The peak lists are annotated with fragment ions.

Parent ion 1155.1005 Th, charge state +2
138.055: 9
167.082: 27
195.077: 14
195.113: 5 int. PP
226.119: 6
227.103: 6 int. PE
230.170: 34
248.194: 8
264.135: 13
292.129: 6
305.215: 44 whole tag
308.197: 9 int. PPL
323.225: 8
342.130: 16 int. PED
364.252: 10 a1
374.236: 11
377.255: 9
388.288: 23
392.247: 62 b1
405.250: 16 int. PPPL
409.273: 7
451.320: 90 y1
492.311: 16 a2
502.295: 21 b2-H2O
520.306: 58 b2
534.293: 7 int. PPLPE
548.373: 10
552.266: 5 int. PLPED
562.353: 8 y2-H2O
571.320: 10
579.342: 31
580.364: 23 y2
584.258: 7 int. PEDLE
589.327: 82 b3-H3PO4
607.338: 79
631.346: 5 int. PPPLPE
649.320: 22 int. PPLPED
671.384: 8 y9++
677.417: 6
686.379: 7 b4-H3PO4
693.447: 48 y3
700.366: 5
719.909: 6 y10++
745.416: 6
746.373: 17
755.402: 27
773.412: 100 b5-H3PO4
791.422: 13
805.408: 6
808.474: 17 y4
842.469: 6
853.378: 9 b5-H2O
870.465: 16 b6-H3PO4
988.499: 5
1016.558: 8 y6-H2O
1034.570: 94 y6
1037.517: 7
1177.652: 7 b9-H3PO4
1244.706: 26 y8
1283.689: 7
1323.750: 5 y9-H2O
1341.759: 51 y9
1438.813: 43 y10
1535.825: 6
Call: (+304.21)-SQS(+79.97)PSPPPLPEDLEK(+304.21)
P(correct): 50%
Not ruled out: (+304.21)-SQSPS(+79.97)PPPLPEDLEK(+304.21) [45%]
These differ only in where the modification sits.
Taxon: Mus musculus

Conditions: The sample under study is from Mus musculus. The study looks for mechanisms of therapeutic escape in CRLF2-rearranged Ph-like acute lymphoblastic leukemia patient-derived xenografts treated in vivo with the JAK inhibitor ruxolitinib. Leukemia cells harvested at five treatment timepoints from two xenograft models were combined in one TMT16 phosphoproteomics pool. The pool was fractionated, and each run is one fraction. Conditions of this sample: run type: fraction series; material: leukemia cells from xenograft; health: CRLF2-rearranged Ph-like B-cell acute lymphoblastic leukemia; treatment: ruxolitinib in vivo; extract: TiO2 phosphopeptide enrichment; mixed channels: ruxolitinib 0, 3, 7, 28, 56 days in two xenograft models; fraction: 8. Proteins were digested with trypsin. Fragmentation: HCD; instrument: Q Exactive HF.